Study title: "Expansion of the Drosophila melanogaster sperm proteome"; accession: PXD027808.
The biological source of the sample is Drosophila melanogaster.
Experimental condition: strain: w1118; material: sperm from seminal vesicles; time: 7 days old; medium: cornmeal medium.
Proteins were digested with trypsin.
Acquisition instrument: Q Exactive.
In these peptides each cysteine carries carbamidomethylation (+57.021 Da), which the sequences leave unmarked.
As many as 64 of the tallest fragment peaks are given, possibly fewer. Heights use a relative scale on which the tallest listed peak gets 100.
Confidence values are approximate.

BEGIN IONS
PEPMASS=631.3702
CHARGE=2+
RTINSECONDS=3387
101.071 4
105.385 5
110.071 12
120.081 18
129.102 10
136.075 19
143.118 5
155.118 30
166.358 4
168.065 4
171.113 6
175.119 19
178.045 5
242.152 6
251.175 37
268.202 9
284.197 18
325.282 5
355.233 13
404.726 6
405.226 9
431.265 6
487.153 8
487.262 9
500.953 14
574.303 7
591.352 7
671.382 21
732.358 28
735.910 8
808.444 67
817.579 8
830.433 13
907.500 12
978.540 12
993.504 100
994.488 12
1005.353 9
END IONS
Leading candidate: GIIAVHALSQPR
Confidence: 99%
PTMs: none
Molecular formula: C56H96N18O15
Calculated mass: 1260.7303 Da
Share of listed intensity explained: 33%
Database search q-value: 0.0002
Protein: Megalin, isoform A (mgl, A8JTM7)
Position in protein: 747-758
Taxon: Drosophila melanogaster
Order not fixed by the main ion series: G1-I2, A7-L8, S9-P11
Marked peaks: 175.119 is y1+, 487.262 is y4+, 671.382 is y6+, 808.444 is y7+, 404.726 is y7++, 978.540 is y9+, 171.113 is b2+, 284.197 is b3+, 355.233 is b4+, 143.118 is a2+, 101.071 is Q immonium, 110.071 is H immonium